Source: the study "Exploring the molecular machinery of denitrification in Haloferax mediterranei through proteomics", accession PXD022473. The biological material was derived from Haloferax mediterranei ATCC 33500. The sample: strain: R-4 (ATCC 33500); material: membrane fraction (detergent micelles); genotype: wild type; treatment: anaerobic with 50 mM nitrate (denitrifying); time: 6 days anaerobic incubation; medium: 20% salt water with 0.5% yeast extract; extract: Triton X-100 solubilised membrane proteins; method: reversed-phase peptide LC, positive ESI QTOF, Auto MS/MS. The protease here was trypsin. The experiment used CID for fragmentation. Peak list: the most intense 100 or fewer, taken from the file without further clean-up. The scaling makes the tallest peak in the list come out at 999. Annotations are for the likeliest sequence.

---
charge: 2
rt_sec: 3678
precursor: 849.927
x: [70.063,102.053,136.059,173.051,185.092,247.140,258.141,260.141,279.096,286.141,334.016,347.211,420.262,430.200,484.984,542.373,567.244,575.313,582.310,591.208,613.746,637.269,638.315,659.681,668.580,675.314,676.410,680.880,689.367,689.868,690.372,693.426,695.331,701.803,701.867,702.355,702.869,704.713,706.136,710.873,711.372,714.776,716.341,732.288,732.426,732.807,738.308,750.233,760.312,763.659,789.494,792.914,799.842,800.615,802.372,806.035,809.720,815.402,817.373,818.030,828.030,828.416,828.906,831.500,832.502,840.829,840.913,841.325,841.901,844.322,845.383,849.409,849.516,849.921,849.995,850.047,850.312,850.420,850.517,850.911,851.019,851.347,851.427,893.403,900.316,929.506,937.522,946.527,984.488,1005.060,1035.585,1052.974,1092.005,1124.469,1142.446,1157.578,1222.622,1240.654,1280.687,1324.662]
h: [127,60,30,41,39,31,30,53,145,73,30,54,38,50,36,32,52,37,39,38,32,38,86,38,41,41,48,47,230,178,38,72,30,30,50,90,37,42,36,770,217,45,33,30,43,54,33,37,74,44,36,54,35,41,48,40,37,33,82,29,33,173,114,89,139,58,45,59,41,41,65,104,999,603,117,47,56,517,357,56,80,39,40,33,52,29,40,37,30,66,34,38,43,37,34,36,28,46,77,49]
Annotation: none
Peptide candidates: not identified
Precursor neutral mass: 1697.839 Da